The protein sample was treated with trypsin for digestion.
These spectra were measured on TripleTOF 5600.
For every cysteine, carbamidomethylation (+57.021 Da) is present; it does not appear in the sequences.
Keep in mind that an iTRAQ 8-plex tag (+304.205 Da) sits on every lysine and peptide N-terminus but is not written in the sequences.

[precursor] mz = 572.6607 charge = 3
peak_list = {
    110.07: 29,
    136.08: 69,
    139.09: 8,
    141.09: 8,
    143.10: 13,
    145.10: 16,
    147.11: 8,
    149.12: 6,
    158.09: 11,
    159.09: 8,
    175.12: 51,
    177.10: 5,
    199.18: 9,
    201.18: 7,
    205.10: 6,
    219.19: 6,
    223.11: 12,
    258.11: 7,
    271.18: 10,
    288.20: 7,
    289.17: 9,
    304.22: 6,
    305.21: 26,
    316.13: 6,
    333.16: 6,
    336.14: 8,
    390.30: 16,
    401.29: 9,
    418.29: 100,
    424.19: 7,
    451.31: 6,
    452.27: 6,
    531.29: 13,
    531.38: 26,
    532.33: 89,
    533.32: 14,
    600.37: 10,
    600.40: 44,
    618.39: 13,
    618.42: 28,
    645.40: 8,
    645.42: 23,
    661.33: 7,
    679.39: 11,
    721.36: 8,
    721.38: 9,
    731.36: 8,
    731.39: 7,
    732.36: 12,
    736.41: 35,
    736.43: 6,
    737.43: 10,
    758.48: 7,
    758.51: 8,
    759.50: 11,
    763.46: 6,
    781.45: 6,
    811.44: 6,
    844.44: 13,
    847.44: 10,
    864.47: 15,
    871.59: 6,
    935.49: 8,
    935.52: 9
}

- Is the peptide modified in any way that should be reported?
  No modifications to list.

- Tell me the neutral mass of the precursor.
  M = (m/z − 1.00728) × 3 = 1714.960 Da.

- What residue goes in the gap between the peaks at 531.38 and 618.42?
  The spacing of 87.04 matches serine (S), whose residue mass is 87.03.

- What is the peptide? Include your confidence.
  IISYAQGFMLLR
Match confidence: confident, 99%

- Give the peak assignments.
  175.12  y1 +R
288.20  y2 +L
401.29  y3 +L
532.33  y4 +M
679.39  y5 +F
736.41  y6 +G
864.47  y7 +Q
935.52  y8 +A
418.29  b1 +I
531.38  b2 +I
618.42  b3 +S
158.09  y1-NH3
271.18  y2-NH3
847.44  y7-NH3
600.40  b3-H2O
763.46  b4-H2O
390.30  a1
333.16  internal-QGF
136.08  imm Y

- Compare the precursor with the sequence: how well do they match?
  That is an error of -8.4 ppm, since the calculated m/z is 572.6655.

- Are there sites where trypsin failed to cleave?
  The peptide contains none.